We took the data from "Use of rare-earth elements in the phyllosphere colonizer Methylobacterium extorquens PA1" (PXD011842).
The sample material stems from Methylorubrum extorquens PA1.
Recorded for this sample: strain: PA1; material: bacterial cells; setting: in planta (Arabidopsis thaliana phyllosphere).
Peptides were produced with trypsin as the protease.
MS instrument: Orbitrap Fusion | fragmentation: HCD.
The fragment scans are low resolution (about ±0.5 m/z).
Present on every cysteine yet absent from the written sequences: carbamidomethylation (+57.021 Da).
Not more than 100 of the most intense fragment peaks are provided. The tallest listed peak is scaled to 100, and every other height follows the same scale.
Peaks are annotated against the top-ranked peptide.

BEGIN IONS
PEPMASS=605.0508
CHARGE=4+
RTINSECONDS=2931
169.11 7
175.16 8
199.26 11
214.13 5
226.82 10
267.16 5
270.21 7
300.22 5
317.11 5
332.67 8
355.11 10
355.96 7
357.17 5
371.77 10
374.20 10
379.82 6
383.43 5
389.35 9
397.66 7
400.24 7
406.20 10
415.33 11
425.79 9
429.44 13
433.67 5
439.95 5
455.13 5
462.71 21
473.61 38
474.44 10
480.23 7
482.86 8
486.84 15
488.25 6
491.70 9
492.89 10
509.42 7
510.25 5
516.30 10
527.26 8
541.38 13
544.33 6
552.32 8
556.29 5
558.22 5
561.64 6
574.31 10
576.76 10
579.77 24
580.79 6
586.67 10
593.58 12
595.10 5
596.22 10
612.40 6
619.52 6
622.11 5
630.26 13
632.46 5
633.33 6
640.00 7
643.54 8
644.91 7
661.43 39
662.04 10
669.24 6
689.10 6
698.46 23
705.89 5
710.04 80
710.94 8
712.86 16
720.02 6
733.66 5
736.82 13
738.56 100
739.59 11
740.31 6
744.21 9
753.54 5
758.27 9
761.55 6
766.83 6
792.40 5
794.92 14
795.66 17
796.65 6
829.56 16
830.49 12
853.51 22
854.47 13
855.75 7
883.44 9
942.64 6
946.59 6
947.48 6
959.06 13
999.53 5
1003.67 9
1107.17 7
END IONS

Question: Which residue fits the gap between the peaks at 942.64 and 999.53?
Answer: The gap is 56.89, which matches glycine (G), residue mass 57.02.

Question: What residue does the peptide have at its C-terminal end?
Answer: Arginine (R)

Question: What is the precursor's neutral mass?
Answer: Taking the proton mass 1.00728 off the m/z and then multiplying by 4 gives 2416.174 Da.

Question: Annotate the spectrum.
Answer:
175.16: y1 +R
473.61: y4 +QGI
429.44: y7 2+ +LRD
661.43: y11 2+
710.04: y12 2+ +P
738.56: y13 2+ +G
492.89: y13 3+
794.92: y14 2+ +L
829.56: b7
415.33: b7 2+
942.64: b8 +L
999.53: b9 +G
612.40: b5-H2O
630.26: b5 or b11 2+
474.44: y4 isotope

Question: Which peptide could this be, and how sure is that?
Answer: TRQEDQALGPYADDLRDQGIR [0.99]